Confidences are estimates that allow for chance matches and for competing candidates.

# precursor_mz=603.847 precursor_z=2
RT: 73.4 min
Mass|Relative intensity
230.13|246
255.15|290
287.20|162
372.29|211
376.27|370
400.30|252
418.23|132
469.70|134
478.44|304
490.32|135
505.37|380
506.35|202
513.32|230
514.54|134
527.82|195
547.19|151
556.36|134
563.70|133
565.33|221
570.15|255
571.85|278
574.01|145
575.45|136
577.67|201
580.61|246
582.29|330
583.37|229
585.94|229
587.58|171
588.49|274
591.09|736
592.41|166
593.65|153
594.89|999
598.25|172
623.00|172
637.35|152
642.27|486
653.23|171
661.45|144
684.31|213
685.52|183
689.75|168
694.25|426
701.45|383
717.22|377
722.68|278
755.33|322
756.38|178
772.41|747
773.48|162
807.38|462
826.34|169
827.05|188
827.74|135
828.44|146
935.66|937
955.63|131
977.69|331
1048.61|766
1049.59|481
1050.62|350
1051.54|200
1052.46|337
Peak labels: 637.35 [y5], 694.25 [y6], 807.38 [y7], 287.20 [b1], 400.30 [b2], 513.32 [b3], 570.15 [b4], 701.45 [b5], 772.41 [b6], 935.66 [b7], 255.15 [y2-NH3], 418.23 [y3-NH3], 372.29 [a2], 594.89 [prec-H2O^2], 773.48 [b6+i]
Candidates:
1) [TMT6plex]-GILGMAYPR [very high, 99%]
PTMs: a TMT 6/10/11-plex tag on the N-terminus; Monoisotopic mass: 1205.6794 Da; Intensity explained: 32%; Protein: Cathepsin D (CTSD, P07339); Location: 197-205; Organism: Homo sapiens; Peptide ends: one end was not made by the enzyme; Order not shown by the fragments: P8-R9

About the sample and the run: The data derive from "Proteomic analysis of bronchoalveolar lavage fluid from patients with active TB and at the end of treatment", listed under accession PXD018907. Sample origin: Homo sapiens. The sample: material: bronchoalveolar lavage fluid supernatant; mixed groups: active TB pretreatment and end of treatment in one TMT set; extract: albumin and IgG depleted, C18 StageTip fractionated peptides; fraction: fraction 8. Proteins were subjected to digestion with trypsin. Instrument: Orbitrap Fusion Lumos; fragmentation: CID. Expect fragment mass errors of up to 0.5 m/z.